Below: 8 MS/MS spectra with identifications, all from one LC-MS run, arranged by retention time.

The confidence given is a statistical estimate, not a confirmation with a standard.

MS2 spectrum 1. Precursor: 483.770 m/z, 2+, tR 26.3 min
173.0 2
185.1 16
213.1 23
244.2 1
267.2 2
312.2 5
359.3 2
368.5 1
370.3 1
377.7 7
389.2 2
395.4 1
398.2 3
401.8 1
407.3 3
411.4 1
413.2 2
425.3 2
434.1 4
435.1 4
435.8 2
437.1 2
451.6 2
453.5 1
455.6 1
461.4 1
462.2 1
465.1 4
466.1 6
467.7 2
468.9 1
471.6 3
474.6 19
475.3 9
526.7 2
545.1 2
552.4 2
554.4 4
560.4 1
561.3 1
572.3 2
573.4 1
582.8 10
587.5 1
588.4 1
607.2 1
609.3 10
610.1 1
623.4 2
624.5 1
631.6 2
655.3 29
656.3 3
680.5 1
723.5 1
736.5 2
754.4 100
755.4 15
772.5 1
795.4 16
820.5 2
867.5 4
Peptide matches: {"VLVTM[Oxidation]YPK": "high"}
Chemical formula: C45H75N9O12S; Stretches of unproven order: Y6-P7
Peaks accounted for:
| m/z | ion |
|---|---|
| 185.1 | a_2+ |
| 213.1 | b_2+ |
| 312.2 | b_3+ |
| 377.7 | y_6++ |
| 407.3 | y_3+ |
| 425.3 | y_7-H2O++ |
| 474.6 | prec-H2O++ |
| 554.4 | y_4+ |
| 655.3 | y_5+ |
| 656.3 | y_5+ iso1 |
| 754.4 | y_6+ |
| 755.4 | y_6+ iso1 |
| 820.5 | b_7+ |
| 867.5 | y_7+ |

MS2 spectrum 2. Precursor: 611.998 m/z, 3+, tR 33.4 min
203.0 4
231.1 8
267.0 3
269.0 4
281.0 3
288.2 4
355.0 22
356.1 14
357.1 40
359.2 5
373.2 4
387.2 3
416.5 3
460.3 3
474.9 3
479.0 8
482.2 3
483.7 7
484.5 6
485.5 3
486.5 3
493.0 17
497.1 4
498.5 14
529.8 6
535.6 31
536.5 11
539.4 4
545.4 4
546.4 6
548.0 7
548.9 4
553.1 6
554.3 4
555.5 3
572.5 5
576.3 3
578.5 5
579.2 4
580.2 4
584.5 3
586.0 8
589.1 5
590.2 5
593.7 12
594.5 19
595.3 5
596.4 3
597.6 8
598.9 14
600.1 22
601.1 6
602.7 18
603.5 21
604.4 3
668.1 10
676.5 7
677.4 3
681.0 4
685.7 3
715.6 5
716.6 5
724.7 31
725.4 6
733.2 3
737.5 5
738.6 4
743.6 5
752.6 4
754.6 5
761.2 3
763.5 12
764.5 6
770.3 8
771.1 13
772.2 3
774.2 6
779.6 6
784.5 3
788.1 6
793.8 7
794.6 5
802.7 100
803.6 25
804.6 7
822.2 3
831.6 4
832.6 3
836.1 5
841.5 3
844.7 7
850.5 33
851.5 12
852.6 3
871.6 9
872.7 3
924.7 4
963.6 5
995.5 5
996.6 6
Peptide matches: {"TEGVLKDKISSSEEAIK": "high"}
Chemical formula: C78H136N20O30; Stretches of unproven order: T1-E2, K6-K8, S12-E13, E14-K17
Peaks accounted for:
| m/z | ion |
|---|---|
| 288.2 | b_3+ |
| 460.3 | y_4+ |
| 493.0 | b_9++ |
| 535.6 | y_15+++ |
| 668.1 | y_12++ |
| 676.5 | y_6+ |
| 677.4 | y_6+ iso1 |
| 724.7 | y_13++ |
| 763.5 | y_7+ |
| 764.5 | y_7+ iso1 |
| 802.7 | y_15++ |
| 850.5 | y_8+ |
| 851.5 | y_8+ iso1 |
| 871.6 | b_8+ |
| 872.7 | b_8+ iso1 |
| 963.6 | y_9+ |

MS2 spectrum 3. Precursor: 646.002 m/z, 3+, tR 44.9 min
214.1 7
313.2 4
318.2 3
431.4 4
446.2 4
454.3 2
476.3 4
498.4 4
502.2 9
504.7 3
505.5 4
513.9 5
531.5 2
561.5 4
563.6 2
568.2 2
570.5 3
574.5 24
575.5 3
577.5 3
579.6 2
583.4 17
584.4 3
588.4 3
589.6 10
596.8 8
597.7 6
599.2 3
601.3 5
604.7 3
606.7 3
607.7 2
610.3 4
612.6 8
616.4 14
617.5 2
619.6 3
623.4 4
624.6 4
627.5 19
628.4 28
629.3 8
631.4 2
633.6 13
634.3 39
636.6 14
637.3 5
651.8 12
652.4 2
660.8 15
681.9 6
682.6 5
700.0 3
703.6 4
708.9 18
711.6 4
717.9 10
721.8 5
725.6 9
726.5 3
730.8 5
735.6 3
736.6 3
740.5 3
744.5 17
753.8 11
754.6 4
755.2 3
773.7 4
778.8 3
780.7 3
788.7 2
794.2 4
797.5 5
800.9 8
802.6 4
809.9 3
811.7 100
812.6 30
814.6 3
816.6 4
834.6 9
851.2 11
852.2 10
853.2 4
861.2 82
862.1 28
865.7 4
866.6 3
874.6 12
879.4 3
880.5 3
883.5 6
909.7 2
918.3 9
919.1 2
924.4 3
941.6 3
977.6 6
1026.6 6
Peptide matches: {"AVFIANPNNPTGTYVTTR": "high"}
Chemical formula: C86H134N24O27; Stretches of unproven order: A1-F3, P10-T11, T13-Y14, V15-R18
Peaks accounted for:
| m/z | ion |
|---|---|
| 318.2 | b_3+ |
| 431.4 | b_4+ |
| 476.3 | y_4+ |
| 502.2 | b_5+ |
| 612.6 | y_11++ |
| 616.4 | b_6+ |
| 617.5 | b_6+ iso1 |
| 651.8 | y_12-H2O++ |
| 660.8 | y_12++ |
| 708.9 | y_13-H2O++ |
| 717.9 | y_13++ |
| 740.5 | y_6+ |
| 744.5 | y_14-H2O++ |
| 753.8 | y_14++ |
| 797.5 | y_7+ |
| 800.9 | y_15-H2O++ |
| 874.6 | y_16-H2O++ |
| 941.6 | b_9+ |

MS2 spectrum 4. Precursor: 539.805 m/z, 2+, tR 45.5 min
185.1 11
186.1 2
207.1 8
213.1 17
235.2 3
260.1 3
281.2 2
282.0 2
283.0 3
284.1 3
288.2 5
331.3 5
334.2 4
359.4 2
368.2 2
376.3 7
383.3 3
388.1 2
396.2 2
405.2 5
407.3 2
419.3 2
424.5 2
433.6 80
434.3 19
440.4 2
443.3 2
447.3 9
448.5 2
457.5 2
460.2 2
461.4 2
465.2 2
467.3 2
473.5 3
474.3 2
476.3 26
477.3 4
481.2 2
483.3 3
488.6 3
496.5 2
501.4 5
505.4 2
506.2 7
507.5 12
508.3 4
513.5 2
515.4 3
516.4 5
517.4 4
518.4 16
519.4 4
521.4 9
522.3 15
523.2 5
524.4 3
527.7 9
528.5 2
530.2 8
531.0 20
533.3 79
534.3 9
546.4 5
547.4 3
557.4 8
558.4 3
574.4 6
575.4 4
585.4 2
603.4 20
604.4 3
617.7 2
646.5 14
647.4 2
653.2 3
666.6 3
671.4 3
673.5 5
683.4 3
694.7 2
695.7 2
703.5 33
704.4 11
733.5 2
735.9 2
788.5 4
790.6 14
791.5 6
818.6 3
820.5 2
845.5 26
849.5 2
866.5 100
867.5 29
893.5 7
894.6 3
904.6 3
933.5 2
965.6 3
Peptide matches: {"IVYGIGPGFR": "high"}
Chemical formula: C52H79N13O12; Stretches of unproven order: P7-F9
Peaks accounted for:
| m/z | ion |
|---|---|
| 185.1 | a_2+ |
| 213.1 | b_2+ |
| 376.3 | b_3+ |
| 433.6 | y_8++ |
| 476.3 | y_4+ |
| 477.3 | y_4+ iso1 |
| 518.4 | a_5+ |
| 531.0 | prec-H2O++ |
| 533.3 | y_5+ |
| 534.3 | y_5+ iso1 |
| 546.4 | b_5+ |
| 547.4 | b_5+ iso1 |
| 603.4 | b_6+ |
| 604.4 | b_6+ iso1 |
| 646.5 | y_6+ |
| 647.4 | y_6+ iso1 |
| 703.5 | y_7+ |
| 704.4 | y_7+ iso1 |
| 866.5 | y_8+ |
| 867.5 | y_8+ iso1 |
| 904.6 | b_9+ |
| 965.6 | y_9+ |

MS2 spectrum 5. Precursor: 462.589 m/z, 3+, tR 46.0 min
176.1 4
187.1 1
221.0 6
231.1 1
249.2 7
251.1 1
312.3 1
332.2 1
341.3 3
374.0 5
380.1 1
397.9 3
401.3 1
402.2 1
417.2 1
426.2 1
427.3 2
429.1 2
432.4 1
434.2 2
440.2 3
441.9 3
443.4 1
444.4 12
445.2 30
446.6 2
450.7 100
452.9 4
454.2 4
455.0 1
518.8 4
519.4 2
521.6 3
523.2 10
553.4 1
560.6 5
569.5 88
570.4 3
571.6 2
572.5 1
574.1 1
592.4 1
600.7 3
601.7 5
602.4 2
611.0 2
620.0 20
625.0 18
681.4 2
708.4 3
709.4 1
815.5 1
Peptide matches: {"FTTELIGAIQHR": "high"}
Chemical formula: C62H100N18O18; Stretches of unproven order: E4-L5, G7-I9, Q10-R12
Peaks accounted for:
| m/z | ion |
|---|---|
| 249.2 | b_2+ |
| 341.3 | y_6++ |
| 397.9 | y_7++ |
| 440.2 | y_3+ |
| 518.8 | y_9++ |
| 569.5 | y_10++ |
| 620.0 | y_11++ |
| 681.4 | y_6+ |

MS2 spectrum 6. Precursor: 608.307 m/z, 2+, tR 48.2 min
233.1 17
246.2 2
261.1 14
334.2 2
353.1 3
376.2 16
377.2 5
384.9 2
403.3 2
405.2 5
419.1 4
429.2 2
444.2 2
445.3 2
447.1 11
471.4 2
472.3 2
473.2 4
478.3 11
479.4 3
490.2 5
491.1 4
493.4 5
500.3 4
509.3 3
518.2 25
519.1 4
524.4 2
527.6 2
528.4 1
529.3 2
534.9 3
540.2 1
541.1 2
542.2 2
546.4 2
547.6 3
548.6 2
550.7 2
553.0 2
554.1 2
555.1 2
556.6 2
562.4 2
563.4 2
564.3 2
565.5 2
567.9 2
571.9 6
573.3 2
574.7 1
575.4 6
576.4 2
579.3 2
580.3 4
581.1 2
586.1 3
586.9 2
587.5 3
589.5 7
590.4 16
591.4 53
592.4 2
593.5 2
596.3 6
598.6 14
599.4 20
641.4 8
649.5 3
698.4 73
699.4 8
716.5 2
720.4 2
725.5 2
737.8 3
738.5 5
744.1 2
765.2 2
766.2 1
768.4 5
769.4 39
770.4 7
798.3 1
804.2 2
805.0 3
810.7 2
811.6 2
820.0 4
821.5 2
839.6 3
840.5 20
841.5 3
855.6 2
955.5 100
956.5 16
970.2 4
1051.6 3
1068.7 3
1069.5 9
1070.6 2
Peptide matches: {"FLDAAGYTMVK": "high"}
Chemical formula: C56H86N12O16S; Stretches of unproven order: F1-L2, T8-V10
Peaks accounted for:
| m/z | ion |
|---|---|
| 233.1 | a_2+ |
| 261.1 | b_2+ |
| 376.2 | b_3+ |
| 447.1 | b_4+ |
| 478.3 | y_4+ |
| 479.4 | y_4+ iso1 |
| 500.3 | b_5-H2O+ |
| 518.2 | b_5+ |
| 519.1 | b_5+ iso1 |
| 575.4 | b_6+ |
| 576.4 | b_6+ iso1 |
| 599.4 | prec-H2O++ |
| 641.4 | y_5+ |
| 698.4 | y_6+ |
| 699.4 | y_6+ iso1 |
| 738.5 | b_7+ |
| 769.4 | y_7+ |
| 770.4 | y_7+ iso1 |
| 821.5 | b_8-H2O+ |
| 840.5 | y_8+ |
| 841.5 | y_8+ iso1 |
| 955.5 | y_9+ |
| 956.5 | y_9+ iso1 |
| 1069.5 | b_10+ |
| 1070.6 | b_10+ iso1 |

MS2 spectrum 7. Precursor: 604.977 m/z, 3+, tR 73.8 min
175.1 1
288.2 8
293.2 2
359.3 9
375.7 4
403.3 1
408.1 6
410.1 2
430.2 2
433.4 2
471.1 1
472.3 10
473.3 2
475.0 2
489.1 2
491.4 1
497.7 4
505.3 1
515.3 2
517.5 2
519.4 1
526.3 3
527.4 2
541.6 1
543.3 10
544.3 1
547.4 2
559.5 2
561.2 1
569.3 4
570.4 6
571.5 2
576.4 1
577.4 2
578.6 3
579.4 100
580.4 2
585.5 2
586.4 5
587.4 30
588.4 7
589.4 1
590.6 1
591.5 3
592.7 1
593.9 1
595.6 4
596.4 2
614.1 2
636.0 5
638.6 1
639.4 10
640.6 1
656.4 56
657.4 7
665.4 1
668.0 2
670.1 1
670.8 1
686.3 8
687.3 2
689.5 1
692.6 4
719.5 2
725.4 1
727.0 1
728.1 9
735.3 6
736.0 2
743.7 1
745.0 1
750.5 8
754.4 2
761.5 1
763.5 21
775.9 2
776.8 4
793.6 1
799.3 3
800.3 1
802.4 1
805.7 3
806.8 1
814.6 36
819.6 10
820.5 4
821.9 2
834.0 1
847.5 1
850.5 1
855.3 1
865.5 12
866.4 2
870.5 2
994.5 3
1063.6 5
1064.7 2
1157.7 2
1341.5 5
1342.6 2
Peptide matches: {"NAPFLIYEDYDLALR": "high"}
Chemical formula: C85H125N19O25; Stretches of unproven order: N1-A2, P3-F4, L14-R15
Peaks accounted for:
| m/z | ion |
|---|---|
| 288.2 | y_2+ |
| 359.3 | y_3+ |
| 472.3 | y_4+ |
| 473.3 | y_4+ iso1 |
| 497.7 | y_8++ |
| 526.3 | b_5-NH3+ |
| 543.3 | b_5+ |
| 544.3 | b_5+ iso1 |
| 569.3 | y_5-H2O+ |
| 579.4 | y_9++ |
| 587.4 | y_5+ |
| 588.4 | y_5+ iso1 |
| 636.0 | y_10++ |
| 639.4 | b_6-NH3+ |
| 656.4 | b_6+ |
| 657.4 | b_6+ iso1 |
| 692.6 | y_11++ |
| 728.1 | b_12++ |
| 750.5 | y_6+ |
| 763.5 | b_13++ |
| 814.6 | y_13++ |
| 819.6 | b_7+ |
| 820.5 | b_7+ iso1 |
| 865.5 | y_7+ |
| 866.4 | y_7+ iso1 |
| 994.5 | y_8+ |
| 1063.6 | b_9+ |
| 1064.7 | b_9+ iso1 |
| 1157.7 | y_9+ |
| 1341.5 | b_11+ |
| 1342.6 | b_11+ iso1 |

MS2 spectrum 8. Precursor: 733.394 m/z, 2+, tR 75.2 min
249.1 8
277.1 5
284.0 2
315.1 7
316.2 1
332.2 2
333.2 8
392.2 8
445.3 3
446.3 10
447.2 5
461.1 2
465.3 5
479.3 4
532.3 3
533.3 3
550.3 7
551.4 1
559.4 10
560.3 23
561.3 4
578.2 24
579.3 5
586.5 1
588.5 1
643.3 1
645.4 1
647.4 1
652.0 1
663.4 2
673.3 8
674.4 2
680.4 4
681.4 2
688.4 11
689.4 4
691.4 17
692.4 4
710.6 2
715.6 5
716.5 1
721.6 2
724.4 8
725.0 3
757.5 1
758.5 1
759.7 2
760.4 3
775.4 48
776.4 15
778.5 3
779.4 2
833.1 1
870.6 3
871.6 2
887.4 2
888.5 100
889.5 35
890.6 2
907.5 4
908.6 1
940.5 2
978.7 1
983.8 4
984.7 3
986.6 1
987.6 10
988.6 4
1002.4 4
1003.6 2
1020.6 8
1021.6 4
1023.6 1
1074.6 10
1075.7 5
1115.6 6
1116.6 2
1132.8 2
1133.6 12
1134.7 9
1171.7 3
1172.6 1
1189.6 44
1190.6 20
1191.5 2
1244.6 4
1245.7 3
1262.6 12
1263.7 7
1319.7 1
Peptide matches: {"YIDSVISEILEGK": "high"}
Chemical formula: C66H108N14O23; Stretches of unproven order: Y1-I2, G12-K13
Peaks accounted for:
| m/z | ion |
|---|---|
| 249.1 | a_2+ |
| 277.1 | b_2+ |
| 315.1 | y_3-H2O+ |
| 333.2 | y_3+ |
| 392.2 | b_3+ |
| 446.3 | y_4+ |
| 479.3 | b_4+ |
| 550.3 | a_5+ |
| 559.4 | y_5+ |
| 560.3 | b_5-H2O+ |
| 561.3 | b_5-H2O+ iso1 |
| 578.2 | b_5+ |
| 579.3 | b_5+ iso1 |
| 663.4 | a_6+ |
| 673.3 | b_6-H2O+ |
| 674.4 | b_6-H2O+ iso1 |
| 688.4 | y_6+ |
| 689.4 | y_6+ iso1 |
| 691.4 | b_6+ |
| 692.4 | b_6+ iso1 |
| 724.4 | prec-H2O++ |
| 760.4 | b_7-H2O+ |
| 775.4 | y_7+ |
| 776.4 | y_7+ iso1 |
| 778.5 | b_7+ |
| 779.4 | b_7+ iso1 |
| 888.5 | y_8+ |
| 889.5 | y_8+ iso1 |
| 907.5 | b_8+ |
| 908.6 | b_8+ iso1 |
| 987.6 | y_9+ |
| 988.6 | y_9+ iso1 |
| 1020.6 | b_9+ |
| 1021.6 | b_9+ iso1 |
| 1074.6 | y_10+ |
| 1075.7 | y_10+ iso1 |
| 1115.6 | b_10-H2O+ |
| 1116.6 | b_10-H2O+ iso1 |
| 1133.6 | b_10+ |
| 1134.7 | b_10+ iso1 |
| 1189.6 | y_11+ |
| 1190.6 | y_11+ iso1 |
| 1244.6 | b_11-H2O+ |
| 1245.7 | b_11-H2O+ iso1 |
| 1262.6 | b_11+ |
| 1263.7 | b_11+ iso1 |

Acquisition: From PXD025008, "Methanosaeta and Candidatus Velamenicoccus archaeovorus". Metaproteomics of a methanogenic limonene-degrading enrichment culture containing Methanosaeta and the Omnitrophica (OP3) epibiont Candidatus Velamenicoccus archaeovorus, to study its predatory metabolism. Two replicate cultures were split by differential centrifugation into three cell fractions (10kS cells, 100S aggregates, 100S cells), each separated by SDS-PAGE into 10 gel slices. The sample was digested using trypsin. Measured on LTQ Orbitrap Velos (CID). The fragment scans are low resolution (about ±0.5 m/z).